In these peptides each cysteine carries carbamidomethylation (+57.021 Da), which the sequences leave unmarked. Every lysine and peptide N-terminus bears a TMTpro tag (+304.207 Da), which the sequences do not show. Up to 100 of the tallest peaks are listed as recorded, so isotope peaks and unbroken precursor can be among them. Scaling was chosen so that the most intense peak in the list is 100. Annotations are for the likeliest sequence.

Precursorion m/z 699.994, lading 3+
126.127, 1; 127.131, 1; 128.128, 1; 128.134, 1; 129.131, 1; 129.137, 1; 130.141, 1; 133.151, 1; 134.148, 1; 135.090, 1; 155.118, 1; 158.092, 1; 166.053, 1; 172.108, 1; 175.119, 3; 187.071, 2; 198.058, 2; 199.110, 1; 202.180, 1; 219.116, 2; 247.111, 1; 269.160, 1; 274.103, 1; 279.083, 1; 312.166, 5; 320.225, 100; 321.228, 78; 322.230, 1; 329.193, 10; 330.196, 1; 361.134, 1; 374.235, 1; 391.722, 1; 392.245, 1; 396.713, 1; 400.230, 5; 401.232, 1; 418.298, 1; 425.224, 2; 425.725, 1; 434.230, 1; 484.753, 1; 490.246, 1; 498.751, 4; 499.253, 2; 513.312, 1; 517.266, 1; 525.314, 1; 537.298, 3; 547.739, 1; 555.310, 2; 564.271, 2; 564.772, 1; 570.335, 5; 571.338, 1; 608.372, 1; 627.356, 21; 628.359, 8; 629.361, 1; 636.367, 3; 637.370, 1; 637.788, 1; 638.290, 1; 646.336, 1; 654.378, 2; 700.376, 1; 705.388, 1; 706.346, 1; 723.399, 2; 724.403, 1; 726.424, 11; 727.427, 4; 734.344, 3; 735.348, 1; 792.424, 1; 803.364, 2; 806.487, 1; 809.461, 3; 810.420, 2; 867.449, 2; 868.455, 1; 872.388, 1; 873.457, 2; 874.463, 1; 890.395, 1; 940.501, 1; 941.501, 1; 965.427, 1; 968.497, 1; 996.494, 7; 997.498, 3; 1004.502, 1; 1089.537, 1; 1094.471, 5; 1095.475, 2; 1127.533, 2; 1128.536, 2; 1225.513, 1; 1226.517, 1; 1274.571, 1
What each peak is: {"175.119": "y1", "329.193": "y3", "400.230": "y4", "513.312": "y5", "570.335": "y6", "627.356": "y7", "726.424": "y8", "873.457": "y9", "1004.502": "y10", "734.344": "b3", "965.427": "b6", "1094.471": "b7", "1225.513": "b8", "158.092": "y1-NH3", "312.166": "y3-NH3", "809.461": "y9-CH4SO", "940.501": "y10-CH4SO", "537.298": "b2-H3PO4", "636.367": "b3-H3PO4", "723.399": "b4-H3PO4", "803.364": "b4-H2O", "890.395": "b5-H2O", "867.449": "b6-H3PO4", "996.494": "b7-H3PO4", "1127.533": "b8-H3PO4", "1274.571": "b9-H3PO4", "706.346": "a3", "187.071": "internal GE", "219.116": "internal M(+15.99)V-CO", "247.111": "internal M(+15.99)V", "274.103": "internal SGE", "279.083": "internal MM(+15.99)", "361.134": "internal SSGE", "126.127": "tag reporter", "127.131": "tag reporter", "128.128": "tag reporter", "128.134": "tag reporter", "129.131": "tag reporter", "129.137": "tag reporter", "130.141": "tag reporter", "133.151": "tag reporter", "134.148": "tag reporter", "330.196": "y3 isotope", "401.232": "y4 isotope", "571.338": "y6 isotope", "628.359": "y7 isotope", "629.361": "y7 2nd isotope", "637.370": "b3-H3PO4 isotope", "724.403": "b4-H3PO4 isotope", "727.427": "y8 isotope", "735.348": "b3 isotope", "868.455": "b6-H3PO4 isotope", "874.463": "y9 isotope", "941.501": "y10-CH4SO isotope", "997.498": "b7-H3PO4 isotope", "1095.475": "b7 isotope", "1128.536": "b8-H3PO4 isotope", "1226.517": "b8 isotope"}
ID: S(+79.97)YVSSGEMM(+15.99)VGGLAPGR
Confidence in the match: low, 60%
Not ruled out: SYVS(+79.97)SGEMM(+15.99)VGGLAPGR - very low, 35%; SYVSS(+79.97)GEMM(+15.99)VGGLAPGR - very low, 5%
The site of the modification is ambiguous.
Source protein: Glial fibrillary acidic protein (GFAP, P14136); Taxon: Homo sapiens; Precursor neutral mass: 2096.960 Da

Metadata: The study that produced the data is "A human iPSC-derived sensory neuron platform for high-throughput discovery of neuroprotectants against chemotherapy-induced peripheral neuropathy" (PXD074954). The sample originates from Homo sapiens. Conditions of this sample: run type: fraction series; extract: Fe-NTA phosphopeptide enrichment; fraction: 4. enzyme=trypsin. Spectra were acquired by HCD fragmentation; the instrument was Orbitrap Ascend.